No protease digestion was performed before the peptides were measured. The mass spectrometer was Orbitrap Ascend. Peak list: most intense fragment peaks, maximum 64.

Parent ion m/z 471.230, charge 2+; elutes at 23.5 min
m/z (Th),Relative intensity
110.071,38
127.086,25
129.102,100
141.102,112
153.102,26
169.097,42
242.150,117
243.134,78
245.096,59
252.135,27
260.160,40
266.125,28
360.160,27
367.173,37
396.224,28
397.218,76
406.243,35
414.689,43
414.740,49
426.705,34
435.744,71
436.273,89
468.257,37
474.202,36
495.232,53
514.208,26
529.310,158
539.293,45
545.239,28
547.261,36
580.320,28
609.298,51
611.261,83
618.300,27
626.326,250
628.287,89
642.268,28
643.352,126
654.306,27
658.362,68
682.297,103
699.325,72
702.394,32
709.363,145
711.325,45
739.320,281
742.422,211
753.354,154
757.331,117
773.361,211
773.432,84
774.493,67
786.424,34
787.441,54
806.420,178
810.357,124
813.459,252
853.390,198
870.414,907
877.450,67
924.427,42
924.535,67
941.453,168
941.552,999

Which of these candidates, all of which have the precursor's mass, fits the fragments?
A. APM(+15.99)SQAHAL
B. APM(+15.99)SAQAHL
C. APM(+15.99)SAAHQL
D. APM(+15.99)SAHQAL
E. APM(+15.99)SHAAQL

C, APM(+15.99)SAAHQL. Per candidate, the matched b and y ions number 7 for A, 8 for B, 12 for C, 10 for D and 9 for E.

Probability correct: 99%
Peak identities: H immonium 110.071 | a2 141.102 | b2 169.097 | y2-H2O 242.150 | y2-NH3 243.134 | b3-CH4SO 252.135 | y2 260.160 | int SAAH 367.173 | y3 397.218 | y8-H2O++ 426.705 | y4 468.257 | b5 474.202 | y5 539.293 | b6 545.239 | y6-NH3 609.298 | int PM(+15.99)SAAH 611.261 | b7-CH4SO 618.300 | y6 626.326 | a7 654.306 | b7 682.297 | y7-CH4SO 709.363 | y7 773.361 | y8-CH4SO 806.420 | b8 810.357 | y8-NH3 853.390 | y8 870.414 | parent 941.453
Probably mixed in: KAVNPGRSL/2 at m/z 471.28, with y5 529.310 | y6 643.352 | y7 742.422 | y8 813.459